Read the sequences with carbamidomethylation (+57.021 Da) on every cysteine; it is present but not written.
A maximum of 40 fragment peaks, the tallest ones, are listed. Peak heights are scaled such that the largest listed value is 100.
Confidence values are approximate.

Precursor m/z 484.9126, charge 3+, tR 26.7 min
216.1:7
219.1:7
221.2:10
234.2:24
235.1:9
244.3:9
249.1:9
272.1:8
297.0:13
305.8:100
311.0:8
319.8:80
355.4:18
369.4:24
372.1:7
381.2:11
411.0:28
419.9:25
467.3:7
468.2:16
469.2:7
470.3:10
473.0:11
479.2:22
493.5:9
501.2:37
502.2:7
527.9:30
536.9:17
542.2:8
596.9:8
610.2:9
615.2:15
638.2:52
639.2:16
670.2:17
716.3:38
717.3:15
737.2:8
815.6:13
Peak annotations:
234.2  y2
244.3  b2
319.8  b5++
369.4  b6++
372.1  b3
381.2  y3
419.9  b7++
468.2  y4
479.2  prec-H2O+++
493.5  b8++
501.2  b4
502.2  b4 iso1
527.9  b9-H2O++
536.9  b9++
610.2  b10++ or a5
615.2  y5
638.2  b5
639.2  b5 iso1
716.3  y6
717.3  y6 iso1
737.2  b6
815.6  y7
Candidates:
* SRQEHVTFSFSK | 0.99
PTMs: none | Calculated mass: 1451.7157 Da | Cleavages seen: 9 of 11 | Species: Bacillus subtilis | Neutral mass: 1451.716 Da

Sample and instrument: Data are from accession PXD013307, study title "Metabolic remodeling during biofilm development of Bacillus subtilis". The sample material stems from Bacillus subtilis subsp. subtilis NCIB 3610 = ATCC 6051 = DSM 10. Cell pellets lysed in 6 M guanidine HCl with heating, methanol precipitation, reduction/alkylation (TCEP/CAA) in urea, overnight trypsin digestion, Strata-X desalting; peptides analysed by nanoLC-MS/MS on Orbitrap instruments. The sample: strain: NCIB 3610; material: pellicle biofilm cells; time: 28 h. Proteolysis was carried out with trypsin. Peptide fragmentation: HCD. Low-resolution MS/MS; allow 0.5 m/z on fragment masses.